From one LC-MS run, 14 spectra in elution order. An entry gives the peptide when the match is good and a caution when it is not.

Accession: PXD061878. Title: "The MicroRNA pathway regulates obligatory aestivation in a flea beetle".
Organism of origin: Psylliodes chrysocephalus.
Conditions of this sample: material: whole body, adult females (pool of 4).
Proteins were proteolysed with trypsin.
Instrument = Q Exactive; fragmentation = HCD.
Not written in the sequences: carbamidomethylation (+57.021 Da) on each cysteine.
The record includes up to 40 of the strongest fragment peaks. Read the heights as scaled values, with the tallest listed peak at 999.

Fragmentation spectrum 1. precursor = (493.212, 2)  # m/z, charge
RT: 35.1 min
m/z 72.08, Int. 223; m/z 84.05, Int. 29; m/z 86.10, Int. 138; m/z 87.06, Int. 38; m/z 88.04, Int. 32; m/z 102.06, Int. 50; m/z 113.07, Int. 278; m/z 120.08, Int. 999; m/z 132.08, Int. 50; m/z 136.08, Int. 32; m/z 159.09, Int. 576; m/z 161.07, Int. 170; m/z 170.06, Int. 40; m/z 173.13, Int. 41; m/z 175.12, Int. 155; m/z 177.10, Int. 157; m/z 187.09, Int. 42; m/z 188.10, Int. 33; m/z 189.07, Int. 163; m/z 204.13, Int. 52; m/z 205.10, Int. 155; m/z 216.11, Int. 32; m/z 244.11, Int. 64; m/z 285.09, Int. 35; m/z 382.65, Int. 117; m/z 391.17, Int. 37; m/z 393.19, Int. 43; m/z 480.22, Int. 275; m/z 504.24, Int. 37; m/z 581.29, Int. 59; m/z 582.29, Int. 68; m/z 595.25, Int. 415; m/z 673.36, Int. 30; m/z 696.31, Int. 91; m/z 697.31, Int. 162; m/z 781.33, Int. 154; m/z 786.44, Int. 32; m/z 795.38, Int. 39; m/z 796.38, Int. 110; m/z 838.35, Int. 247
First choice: FGWDSSMR [0.99]
PTMs: none
Molecular formula: C43H60N12O13S
Explained intensity: 63%
Observed mass: 984.409 Da
Explained peaks: 88.04 D immonium; 120.08 F immonium; 159.09 W immonium; 175.12 y1; 177.10 a2; 187.09 b2-H2O; 205.10 b2; 216.11 GW-CO internal; 244.11 GW internal; 382.65 y6-NH3^2; 393.19 y3; 480.22 y4; 595.25 y5; 781.33 y6; 838.35 y7

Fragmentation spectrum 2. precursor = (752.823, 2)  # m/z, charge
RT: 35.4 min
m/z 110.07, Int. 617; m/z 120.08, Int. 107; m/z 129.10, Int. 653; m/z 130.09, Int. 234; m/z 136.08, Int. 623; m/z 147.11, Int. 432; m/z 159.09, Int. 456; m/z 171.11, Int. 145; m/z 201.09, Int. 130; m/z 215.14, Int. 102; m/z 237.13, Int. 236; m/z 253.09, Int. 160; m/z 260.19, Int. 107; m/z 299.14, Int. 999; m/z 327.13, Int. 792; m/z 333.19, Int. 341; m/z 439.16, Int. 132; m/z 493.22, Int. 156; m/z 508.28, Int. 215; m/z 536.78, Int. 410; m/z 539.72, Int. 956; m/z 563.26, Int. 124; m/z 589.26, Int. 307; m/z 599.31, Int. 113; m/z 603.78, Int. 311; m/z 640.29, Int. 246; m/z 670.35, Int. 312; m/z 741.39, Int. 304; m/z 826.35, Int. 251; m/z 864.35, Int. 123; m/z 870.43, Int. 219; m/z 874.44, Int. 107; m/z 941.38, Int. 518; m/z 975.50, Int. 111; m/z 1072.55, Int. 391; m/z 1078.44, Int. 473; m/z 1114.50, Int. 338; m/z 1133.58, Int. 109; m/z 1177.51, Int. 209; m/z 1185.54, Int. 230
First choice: YYVHDADFCWK isolated at M+1 [0.99]
PTMs: only the fixed ones
Molecular formula: C71H90N16O19S
Explained intensity: 71%
Observed mass: 1503.631 Da (M+1 peak)
Explained peaks: 110.07 H immonium; 120.08 F immonium; 129.10 y1-H2O; 130.09 y1-NH3; 136.08 Y immonium; 147.11 y1; 159.09 W immonium; 237.13 VH internal; 253.09 HD internal; 299.14 a2; 327.13 b2; 333.19 y2; 439.16 HDAD internal; 493.22 y3; 539.72 y8^2; 563.26 b4; 589.26 y9^2; 640.29 y4; 826.35 y6; 864.35 b7; 941.38 y7; 1078.44 y8; 1177.51 y9

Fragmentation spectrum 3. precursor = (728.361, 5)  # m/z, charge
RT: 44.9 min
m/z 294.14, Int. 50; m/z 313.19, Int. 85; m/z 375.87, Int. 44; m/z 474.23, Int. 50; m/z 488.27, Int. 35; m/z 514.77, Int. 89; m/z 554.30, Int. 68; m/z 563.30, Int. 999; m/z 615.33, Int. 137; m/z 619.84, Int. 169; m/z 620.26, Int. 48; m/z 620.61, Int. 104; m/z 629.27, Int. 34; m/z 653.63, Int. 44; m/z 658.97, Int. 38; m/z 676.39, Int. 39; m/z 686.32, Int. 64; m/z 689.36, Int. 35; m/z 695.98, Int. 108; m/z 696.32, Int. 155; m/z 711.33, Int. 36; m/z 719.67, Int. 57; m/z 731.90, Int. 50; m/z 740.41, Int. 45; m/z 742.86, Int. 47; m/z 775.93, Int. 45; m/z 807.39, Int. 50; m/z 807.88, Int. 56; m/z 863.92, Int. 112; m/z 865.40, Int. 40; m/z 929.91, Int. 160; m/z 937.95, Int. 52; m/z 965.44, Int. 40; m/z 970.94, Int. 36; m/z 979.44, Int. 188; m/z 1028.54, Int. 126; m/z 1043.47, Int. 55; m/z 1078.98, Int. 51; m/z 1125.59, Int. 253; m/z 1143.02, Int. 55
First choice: APNTNMPTGVLHEHDDEVQAQIIPPEISKPSDR isolated at M+2 [0.90]
PTMs: none
Molecular formula: C155H247N45O54S
Explained intensity: 76%
Observed mass: 3636.769 Da (M+2 peak)
Explained peaks: 313.19 AQI internal; 375.87 y10^3; 474.23 y4; 514.77 y9^2; 563.30 y10^2; 619.84 y11^2; 629.27 b6; 676.39 y12^2; 689.36 y6; 695.98 b19^3; 696.32 b19^3 13C; 719.67 b20^3; 731.90 y13-NH3^2; 740.41 y13^2; 775.93 y14^2; 807.88 b15^2; 929.91 b17^2; 970.94 b18-NH3^2; 979.44 b18^2; 1028.54 y9; 1043.47 b19^2; 1078.98 b20^2; 1125.59 y10; 1143.02 b21^2

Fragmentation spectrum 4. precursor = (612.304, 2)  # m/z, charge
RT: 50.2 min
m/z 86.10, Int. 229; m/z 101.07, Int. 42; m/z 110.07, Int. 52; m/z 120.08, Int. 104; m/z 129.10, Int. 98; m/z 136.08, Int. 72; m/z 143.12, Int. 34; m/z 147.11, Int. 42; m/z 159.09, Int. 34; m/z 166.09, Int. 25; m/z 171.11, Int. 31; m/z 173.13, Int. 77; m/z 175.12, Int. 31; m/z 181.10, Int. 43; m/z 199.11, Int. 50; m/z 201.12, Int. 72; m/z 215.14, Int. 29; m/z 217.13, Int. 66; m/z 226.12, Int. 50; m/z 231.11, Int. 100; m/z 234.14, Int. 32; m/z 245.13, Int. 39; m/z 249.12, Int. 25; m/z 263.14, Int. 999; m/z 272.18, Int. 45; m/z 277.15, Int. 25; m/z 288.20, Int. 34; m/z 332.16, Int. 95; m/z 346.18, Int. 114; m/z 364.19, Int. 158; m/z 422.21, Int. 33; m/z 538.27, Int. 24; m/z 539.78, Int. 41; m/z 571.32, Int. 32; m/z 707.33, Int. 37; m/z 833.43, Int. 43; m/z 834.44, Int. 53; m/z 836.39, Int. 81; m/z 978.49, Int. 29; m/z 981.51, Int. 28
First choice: FPASIGMMVGGR isolated at M+1 [0.30] or FPADVSSPSTSK isolated at M+1 [0.25]
More than one sequence is compatible with the scan.
Observed mass: 1222.593 Da (M+1 peak)
Explained peaks (best match): 86.10 L/I immonium; 120.08 F immonium; 175.12 y1; 217.13 a2; 245.13 b2; 538.27 y11^2; 707.33 y7; 978.49 y10

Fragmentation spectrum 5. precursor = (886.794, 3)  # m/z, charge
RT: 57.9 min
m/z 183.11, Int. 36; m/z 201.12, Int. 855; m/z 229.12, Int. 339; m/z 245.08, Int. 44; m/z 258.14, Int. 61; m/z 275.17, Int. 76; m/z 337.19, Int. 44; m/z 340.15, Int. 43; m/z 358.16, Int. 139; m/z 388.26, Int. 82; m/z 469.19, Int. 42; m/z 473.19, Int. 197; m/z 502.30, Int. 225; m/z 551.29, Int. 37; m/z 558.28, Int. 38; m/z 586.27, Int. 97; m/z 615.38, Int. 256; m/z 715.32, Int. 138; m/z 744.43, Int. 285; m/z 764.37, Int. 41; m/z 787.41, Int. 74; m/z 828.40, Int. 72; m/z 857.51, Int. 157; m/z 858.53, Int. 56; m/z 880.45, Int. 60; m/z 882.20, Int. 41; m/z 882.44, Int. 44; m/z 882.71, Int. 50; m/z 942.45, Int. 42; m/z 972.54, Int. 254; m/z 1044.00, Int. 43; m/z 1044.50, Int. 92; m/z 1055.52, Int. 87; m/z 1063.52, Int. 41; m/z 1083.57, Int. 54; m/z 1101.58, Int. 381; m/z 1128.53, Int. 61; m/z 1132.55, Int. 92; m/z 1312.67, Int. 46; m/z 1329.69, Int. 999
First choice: not identified
Observed mass: 2657.360 Da

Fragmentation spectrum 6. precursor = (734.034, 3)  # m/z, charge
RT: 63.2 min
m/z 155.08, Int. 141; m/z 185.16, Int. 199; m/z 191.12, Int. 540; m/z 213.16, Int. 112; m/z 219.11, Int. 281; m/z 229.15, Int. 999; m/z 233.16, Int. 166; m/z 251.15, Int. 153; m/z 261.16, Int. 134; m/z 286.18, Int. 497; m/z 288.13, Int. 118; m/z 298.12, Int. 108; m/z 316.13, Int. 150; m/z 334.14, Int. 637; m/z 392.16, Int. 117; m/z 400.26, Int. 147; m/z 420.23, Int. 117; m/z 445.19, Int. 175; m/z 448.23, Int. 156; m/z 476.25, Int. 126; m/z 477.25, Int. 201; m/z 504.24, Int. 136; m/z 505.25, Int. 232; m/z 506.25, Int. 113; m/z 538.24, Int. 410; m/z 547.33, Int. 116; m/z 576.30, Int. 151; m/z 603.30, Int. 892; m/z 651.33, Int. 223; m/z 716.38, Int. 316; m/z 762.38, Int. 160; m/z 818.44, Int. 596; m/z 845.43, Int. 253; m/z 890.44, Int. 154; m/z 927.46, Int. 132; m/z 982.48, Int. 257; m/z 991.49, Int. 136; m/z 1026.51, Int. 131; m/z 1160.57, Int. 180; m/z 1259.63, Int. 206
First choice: FAQDDLHIVDSLELPTEEK isolated at M+1 [0.90]
PTMs: none
Molecular formula: C97H151N23O35
Explained intensity: 31%
Observed mass: 2199.080 Da (M+1 peak)
Explained peaks: 191.12 a2; 219.11 b2; 506.25 y4; 603.30 y5; 716.38 y6; 845.43 y7; 982.48 y17-NH3^2; 1026.51 y18^2; 1160.57 y10; 1259.63 y11

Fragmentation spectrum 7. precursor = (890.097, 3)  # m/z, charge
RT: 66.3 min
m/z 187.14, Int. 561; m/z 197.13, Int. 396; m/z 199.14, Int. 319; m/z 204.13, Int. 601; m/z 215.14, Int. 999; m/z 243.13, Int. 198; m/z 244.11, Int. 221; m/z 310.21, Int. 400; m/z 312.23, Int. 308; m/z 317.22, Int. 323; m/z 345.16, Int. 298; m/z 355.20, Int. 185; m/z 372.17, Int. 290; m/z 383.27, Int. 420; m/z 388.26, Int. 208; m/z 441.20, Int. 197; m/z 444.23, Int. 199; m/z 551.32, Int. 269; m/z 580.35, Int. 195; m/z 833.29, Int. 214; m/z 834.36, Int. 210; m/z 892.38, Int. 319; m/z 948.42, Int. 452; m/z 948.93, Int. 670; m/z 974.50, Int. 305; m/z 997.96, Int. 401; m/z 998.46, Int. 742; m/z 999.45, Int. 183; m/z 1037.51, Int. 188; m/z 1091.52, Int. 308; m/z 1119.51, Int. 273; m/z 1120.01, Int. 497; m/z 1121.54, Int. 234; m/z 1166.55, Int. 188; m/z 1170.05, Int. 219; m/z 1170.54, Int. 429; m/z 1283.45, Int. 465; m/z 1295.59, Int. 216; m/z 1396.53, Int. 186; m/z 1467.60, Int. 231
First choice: LTITGWVIDNSYGDHVDNDYAIGK isolated at M+2 [0.85]
PTMs: none
Molecular formula: C119H176N30O40
Explained intensity: 55%
Observed mass: 2667.269 Da (M+2 peak)
Explained peaks: 187.14 a2; 197.13 b2-H2O; 204.13 y2; 215.14 b2; 310.21 b3-H2O; 317.22 y3; 345.16 TGW internal; 388.26 y4; 444.23 TGWV internal; 551.32 y5; 834.36 y15^2; 948.42 y17^2; 948.93 y17^2 13C; 997.96 y18^2; 998.46 y18^2 13C; 1119.51 y20^2; 1120.01 y20^2 13C

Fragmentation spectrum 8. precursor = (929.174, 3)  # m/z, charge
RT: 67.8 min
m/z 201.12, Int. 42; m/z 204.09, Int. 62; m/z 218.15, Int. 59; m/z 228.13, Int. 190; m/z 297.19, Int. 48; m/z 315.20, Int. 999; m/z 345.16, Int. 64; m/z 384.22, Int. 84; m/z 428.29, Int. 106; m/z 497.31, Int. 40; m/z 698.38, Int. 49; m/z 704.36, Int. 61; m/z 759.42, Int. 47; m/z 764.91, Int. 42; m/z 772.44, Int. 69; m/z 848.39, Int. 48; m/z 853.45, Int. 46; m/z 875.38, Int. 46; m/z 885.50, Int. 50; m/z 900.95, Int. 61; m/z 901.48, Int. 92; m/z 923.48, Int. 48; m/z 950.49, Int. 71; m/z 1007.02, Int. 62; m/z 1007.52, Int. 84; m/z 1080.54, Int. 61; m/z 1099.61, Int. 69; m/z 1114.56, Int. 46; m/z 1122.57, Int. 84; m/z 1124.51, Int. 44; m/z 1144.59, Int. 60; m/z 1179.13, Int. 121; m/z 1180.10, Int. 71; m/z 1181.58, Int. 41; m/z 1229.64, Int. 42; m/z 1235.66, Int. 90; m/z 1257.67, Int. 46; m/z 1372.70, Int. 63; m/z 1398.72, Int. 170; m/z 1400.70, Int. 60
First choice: LNVGIKFELQDDQGKDVICALIPAK isolated at M+1 [0.99]
PTMs: only the fixed ones
Molecular formula: C124H206N32O38S
Explained intensity: 73%
Observed mass: 2784.500 Da (M+1 peak)
Explained peaks: 201.12 y2-NH3; 218.15 y2; 228.13 b2; 297.19 y3-H2O; 315.20 y3; 345.16 ICA internal; 384.22 b4; 428.29 y4; 497.31 b5; 698.38 y13-NH3^2; 772.44 y7; 900.95 b16^2; 950.49 b17^2; 1007.02 b18^2; 1007.52 b18^2 13C; 1080.54 y19^2; 1099.61 y10; 1122.57 b20^2; 1144.59 y20^2; 1179.13 b21^2; 1229.64 y22^2; 1235.66 b22^2; 1257.67 b11; 1372.70 b12

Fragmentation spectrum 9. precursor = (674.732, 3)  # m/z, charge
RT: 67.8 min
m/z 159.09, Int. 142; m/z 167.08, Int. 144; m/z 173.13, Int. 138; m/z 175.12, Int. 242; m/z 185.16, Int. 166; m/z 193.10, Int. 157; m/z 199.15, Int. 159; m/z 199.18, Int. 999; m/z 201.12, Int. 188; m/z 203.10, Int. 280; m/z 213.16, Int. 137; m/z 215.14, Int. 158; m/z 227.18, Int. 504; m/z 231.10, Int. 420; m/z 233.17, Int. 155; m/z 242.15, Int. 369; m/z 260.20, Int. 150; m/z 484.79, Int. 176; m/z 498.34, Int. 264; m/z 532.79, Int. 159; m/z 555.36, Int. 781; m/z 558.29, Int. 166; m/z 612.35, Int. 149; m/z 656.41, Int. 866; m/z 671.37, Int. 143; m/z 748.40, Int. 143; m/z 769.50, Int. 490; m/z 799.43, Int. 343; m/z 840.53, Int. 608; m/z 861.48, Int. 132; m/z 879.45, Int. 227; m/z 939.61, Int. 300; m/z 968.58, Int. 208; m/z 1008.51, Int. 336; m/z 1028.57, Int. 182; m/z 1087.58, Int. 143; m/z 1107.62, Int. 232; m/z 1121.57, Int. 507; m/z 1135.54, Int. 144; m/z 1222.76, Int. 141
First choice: VTSAQALQPSVVAITGPLIR isolated at M+1 [0.99]
PTMs: none
Molecular formula: C90H157N25O27
Explained intensity: 59%
Observed mass: 2021.174 Da (M+1 peak)
Explained peaks: 173.13 a2; 175.12 y1; 199.18 LI-CO internal; 201.12 b2; 215.14 IT internal; 227.18 LI internal; 242.15 LQ internal; 498.34 y4; 555.36 y5; 558.29 b6; 656.41 y6; 671.37 b7; 769.50 y7; 799.43 b8; 840.53 y8; 939.61 y9; 1222.76 y12

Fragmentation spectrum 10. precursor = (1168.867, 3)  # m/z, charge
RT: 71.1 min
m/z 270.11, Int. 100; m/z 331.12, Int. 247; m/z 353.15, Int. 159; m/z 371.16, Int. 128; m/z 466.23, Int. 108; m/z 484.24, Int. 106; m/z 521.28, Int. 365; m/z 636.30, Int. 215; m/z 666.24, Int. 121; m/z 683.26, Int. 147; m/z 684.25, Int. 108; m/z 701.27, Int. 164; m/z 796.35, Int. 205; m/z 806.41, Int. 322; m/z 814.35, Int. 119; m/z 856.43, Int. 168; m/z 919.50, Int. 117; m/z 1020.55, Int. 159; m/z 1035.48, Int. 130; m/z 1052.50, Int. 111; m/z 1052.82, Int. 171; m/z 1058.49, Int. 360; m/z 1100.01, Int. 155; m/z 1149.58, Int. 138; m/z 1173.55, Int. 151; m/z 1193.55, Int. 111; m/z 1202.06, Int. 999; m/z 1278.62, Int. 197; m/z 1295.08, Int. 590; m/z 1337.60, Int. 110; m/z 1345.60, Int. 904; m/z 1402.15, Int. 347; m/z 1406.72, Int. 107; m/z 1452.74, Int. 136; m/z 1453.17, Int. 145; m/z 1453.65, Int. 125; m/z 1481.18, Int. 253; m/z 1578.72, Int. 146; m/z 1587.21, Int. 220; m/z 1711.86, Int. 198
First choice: TDNPDGTITWGFENEDGTFKEETLGIDCTIK isolated at M+1 [0.99]
PTMs: only the fixed ones
Molecular formula: C151H227N37O57S
Explained intensity: 87%
Observed mass: 3503.579 Da (M+1 peak)
Explained peaks: 270.11 PDG internal; 331.12 b3; 371.16 PDGT internal; 484.24 PDGTI internal; 521.28 y4; 636.30 y5; 683.26 b7-H2O; 684.25 b7-NH3; 701.27 b7; 796.35 b8-H2O; 806.41 y7; 814.35 b8; 856.43 y15^2; 919.50 y8; 1020.55 y9; 1035.48 y18^2; 1058.49 y28^3; 1100.01 y19^2; 1149.58 y10; 1173.55 y20^2; 1193.55 y21-NH3^2; 1202.06 y21^2; 1278.62 y11; 1295.08 y22^2; 1345.60 y23^2; 1402.15 y24^2; 1406.72 y12; 1481.18 y26^2; 1578.72 y28-NH3^2; 1587.21 y28^2; 1711.86 y15

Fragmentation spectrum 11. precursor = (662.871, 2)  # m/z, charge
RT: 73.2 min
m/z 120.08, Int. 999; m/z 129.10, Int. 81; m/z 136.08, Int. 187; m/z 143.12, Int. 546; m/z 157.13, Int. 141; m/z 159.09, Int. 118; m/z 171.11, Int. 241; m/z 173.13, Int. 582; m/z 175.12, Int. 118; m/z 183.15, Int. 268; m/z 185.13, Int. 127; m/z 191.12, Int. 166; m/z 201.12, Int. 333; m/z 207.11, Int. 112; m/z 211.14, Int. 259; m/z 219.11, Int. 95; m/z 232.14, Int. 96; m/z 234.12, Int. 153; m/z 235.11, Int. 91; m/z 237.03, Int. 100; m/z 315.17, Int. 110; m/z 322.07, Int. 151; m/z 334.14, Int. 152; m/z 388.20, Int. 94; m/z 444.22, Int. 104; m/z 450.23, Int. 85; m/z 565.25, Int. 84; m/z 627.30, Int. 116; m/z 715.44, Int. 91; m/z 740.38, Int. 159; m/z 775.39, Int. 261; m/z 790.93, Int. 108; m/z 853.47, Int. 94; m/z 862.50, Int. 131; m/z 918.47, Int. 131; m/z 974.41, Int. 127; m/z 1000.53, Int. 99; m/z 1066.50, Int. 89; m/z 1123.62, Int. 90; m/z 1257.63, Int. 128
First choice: SINFFINLVEK isolated at M+1 [0.75]
Observed mass: 1323.727 Da (M+1 peak)
Explained peaks: 120.08 F immonium; 129.10 y1-H2O; 173.13 a2; 201.12 b2; 315.17 b3; 444.22 b4-H2O; 715.44 y6; 862.50 y7; 1123.62 y9

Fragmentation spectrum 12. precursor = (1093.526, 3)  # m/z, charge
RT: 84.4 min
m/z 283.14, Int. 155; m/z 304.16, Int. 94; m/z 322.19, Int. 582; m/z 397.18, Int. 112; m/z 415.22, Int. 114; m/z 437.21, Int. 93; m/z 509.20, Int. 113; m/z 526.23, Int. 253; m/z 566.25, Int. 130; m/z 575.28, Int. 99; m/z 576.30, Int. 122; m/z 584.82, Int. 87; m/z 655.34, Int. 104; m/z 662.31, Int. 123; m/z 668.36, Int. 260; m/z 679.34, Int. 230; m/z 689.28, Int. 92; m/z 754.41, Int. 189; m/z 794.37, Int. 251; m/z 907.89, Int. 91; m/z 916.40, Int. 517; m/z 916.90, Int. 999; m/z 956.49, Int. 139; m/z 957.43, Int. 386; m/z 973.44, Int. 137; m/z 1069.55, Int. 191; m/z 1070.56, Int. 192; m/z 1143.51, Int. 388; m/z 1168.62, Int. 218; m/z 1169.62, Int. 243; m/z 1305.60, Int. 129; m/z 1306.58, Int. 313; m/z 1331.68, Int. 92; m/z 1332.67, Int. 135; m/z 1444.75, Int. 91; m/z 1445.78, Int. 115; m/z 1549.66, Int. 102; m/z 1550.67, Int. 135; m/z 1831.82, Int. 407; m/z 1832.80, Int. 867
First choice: VISDPGVSSINVYLPGGANEYWYDIEDFR isolated at M+3 [0.98]
PTMs: none
Molecular formula: C150H215N35O48
Explained intensity: 69%
Observed mass: 3277.556 Da (M+3 peak)
Explained peaks: 283.14 PGGA internal; 322.19 y2; 415.22 b4; 437.21 y3; 526.23 PGGANE internal; 566.25 y4; 662.31 y5-NH3; 668.36 b7; 679.34 y5; 794.37 y6; 907.89 y15-NH3^2; 916.40 y15^2; 916.90 y15^2 13C; 957.43 y7; 1069.55 b11; 1070.56 b11 13C; 1143.51 y8; 1168.62 b12; 1169.62 b12 13C; 1306.58 y9; 1331.68 b13; 1332.67 b13 13C; 1444.75 b14; 1549.66 y11; 1550.67 y11 13C

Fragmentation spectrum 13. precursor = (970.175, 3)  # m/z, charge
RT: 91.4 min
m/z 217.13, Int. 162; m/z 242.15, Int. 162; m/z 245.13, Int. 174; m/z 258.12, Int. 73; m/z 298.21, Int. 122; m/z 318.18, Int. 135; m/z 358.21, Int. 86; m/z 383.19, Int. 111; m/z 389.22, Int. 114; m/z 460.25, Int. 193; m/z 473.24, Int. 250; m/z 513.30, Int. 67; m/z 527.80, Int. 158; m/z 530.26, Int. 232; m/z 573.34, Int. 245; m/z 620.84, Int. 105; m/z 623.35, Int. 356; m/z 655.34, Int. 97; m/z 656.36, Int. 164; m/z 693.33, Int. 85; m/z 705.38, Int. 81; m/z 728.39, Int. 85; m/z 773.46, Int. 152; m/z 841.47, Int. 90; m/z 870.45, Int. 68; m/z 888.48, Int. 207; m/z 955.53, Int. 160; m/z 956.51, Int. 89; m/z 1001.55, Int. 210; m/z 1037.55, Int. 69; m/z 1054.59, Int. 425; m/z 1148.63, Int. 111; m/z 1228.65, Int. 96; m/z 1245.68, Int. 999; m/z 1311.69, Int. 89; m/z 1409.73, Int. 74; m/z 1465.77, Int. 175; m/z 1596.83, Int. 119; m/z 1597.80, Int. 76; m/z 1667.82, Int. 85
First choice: AIIQSGSALNVWAMGYPFLDSILAANGK isolated at M+1 [0.99]
PTMs: none
Molecular formula: C133H207N33O38S
Explained intensity: 82%
Observed mass: 2907.503 Da (M+1 peak)
Explained peaks: 217.13 PF-CO internal; 242.15 IQ internal; 245.13 PF internal; 258.12 WA internal; 298.21 b3; 318.18 y3; 358.21 PFL internal; 389.22 y4; 460.25 y5; 473.24 PFLD internal; 513.30 b5; 573.34 y6; 623.35 y12^2; 728.39 b8; 773.46 y8; 841.47 b9; 870.45 y9-H2O; 888.48 y9; 955.53 b10; 1001.55 y10; 1037.55 b11-NH3; 1054.59 b11; 1148.63 y11; 1228.65 y12-NH3; 1245.68 y12; 1311.69 b13; 1409.73 y27-H2O^2; 1465.77 y14; 1596.83 y15; 1667.82 y16

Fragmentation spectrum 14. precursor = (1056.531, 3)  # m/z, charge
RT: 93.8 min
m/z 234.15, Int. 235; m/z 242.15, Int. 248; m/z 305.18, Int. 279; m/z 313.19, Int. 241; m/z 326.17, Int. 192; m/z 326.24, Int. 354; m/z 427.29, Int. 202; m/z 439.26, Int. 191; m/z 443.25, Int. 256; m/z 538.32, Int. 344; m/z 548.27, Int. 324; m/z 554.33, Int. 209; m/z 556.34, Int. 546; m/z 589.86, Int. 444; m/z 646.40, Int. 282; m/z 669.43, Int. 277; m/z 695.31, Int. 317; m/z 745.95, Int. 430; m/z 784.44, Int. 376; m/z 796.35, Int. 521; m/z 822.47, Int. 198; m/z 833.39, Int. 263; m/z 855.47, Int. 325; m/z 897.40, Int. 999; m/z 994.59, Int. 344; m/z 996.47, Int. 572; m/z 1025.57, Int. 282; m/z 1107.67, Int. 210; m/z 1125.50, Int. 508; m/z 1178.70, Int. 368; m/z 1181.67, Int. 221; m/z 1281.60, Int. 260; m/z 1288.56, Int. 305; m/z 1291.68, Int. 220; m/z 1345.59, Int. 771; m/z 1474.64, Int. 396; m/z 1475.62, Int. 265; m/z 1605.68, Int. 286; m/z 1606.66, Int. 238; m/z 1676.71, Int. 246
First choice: VLITEIDPIIALQAAMEGYEVTTM[+15.9949]NEASK isolated at M+1 [0.95]
PTMs: oxidation on M24
Molecular formula: C138H228N32O48S2
Explained intensity: 73%
Observed mass: 3166.571 Da (M+1 peak)
Explained peaks: 234.15 y2; 242.15 LQ internal; 305.18 y3; 313.19 ALQ internal; 326.17 IDP internal; 326.24 b3; 427.29 b4; 439.26 IDPI internal; 538.32 b5-H2O; 548.27 y5; 556.34 b5; 669.43 b6; 695.31 y6; 784.44 b7; 796.35 y7; 897.40 y8; 994.59 b9; 996.47 y9; 1107.67 b10; 1125.50 y10; 1178.70 b11; 1281.60 y12-CH4SO; 1288.56 y11; 1345.59 y12; 1474.64 y13; 1605.68 y14; 1676.71 y15